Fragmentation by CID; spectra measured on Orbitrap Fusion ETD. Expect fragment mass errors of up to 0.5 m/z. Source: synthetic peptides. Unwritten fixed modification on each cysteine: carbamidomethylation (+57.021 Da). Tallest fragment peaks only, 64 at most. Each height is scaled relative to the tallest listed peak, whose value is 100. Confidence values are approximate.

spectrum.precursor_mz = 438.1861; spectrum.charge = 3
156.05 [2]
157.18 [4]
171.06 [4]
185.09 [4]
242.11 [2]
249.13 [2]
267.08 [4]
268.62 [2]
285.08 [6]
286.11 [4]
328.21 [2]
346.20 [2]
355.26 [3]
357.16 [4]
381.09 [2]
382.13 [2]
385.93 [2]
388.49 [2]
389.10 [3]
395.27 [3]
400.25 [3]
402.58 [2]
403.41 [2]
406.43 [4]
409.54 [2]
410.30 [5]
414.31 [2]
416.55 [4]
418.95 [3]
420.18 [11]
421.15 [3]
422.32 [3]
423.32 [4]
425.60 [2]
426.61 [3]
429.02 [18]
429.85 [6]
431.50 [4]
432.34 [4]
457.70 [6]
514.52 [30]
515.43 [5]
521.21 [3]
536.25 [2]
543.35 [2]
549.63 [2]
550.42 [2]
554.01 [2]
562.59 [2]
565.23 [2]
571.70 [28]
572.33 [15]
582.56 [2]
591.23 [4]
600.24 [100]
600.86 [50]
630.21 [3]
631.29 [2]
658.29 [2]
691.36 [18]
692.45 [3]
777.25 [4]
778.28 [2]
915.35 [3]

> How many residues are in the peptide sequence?
Its length is 11 residues.

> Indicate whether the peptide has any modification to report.
No, there is none to report.

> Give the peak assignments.
ion	m/z
y(1)	156.05
b(2)	171.06
y(2)-H2O	267.08
y(2)	285.08
y(6)²⁺	389.10
y(8)²⁺ or b(9)²⁺	514.52
b(5)	536.25
y(9)²⁺	571.70
y(10)²⁺	600.24
y(5)	630.21
y(6)	777.25
y(6) isotope	778.28

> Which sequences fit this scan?
LGDIHFDDDEH
Assignment confidence: 0.99

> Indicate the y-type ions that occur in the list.
y1, y2, y5, y6, y9 and y10.

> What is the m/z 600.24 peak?
Ion y(10)²⁺ is the peak at m/z 600.24: the last 10 residues (GDIHFDDDEH), charge 2+.

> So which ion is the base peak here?
Ion y(10)²⁺ is the peak at m/z 600.24: the last 10 residues (GDIHFDDDEH), charge 2+.